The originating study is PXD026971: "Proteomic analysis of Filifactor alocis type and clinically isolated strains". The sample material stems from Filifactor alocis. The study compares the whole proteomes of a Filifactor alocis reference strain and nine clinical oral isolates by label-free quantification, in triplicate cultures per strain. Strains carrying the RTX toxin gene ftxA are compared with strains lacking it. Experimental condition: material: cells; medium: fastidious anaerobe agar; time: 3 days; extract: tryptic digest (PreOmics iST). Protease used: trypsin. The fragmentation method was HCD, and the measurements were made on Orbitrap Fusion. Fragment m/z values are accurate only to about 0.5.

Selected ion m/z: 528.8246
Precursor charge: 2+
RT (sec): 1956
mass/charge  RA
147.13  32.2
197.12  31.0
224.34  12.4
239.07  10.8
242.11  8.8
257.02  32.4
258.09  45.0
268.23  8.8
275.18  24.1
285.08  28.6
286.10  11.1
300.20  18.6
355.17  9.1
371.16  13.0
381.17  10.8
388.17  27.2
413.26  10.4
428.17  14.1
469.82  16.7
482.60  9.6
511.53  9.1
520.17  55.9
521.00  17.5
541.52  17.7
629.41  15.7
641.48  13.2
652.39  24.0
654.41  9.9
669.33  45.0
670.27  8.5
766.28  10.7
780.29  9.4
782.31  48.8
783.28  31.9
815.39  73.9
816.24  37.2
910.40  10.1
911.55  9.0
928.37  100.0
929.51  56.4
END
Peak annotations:
m/z 147.13: y1+ +K
m/z 275.18: y2+ +Q
m/z 388.17: y3+ +I
m/z 629.41: y5+ +QL
m/z 815.39: y7+ +GE
m/z 928.37: y8+ +L
m/z 242.11: b2+ +KL
m/z 428.17: b4+ +GE
m/z 669.33: b6+ +QL
m/z 782.31: b7+ +I
m/z 910.40: b8+ +Q
m/z 257.02: y2-H2O+
m/z 652.39: b6-NH3+
m/z 520.17: p-H2O++
m/z 670.27: b6+ M+1
m/z 783.28: b7+ M+1
m/z 816.24: y7+ M+1
m/z 929.51: y8+ M+1
Best hit: KLGEQLIQK (prob. 0.99)
Chemical formula: C47H85N13O14
Precursor error: +0.7 ppm
Cleavages seen: 6 of 8
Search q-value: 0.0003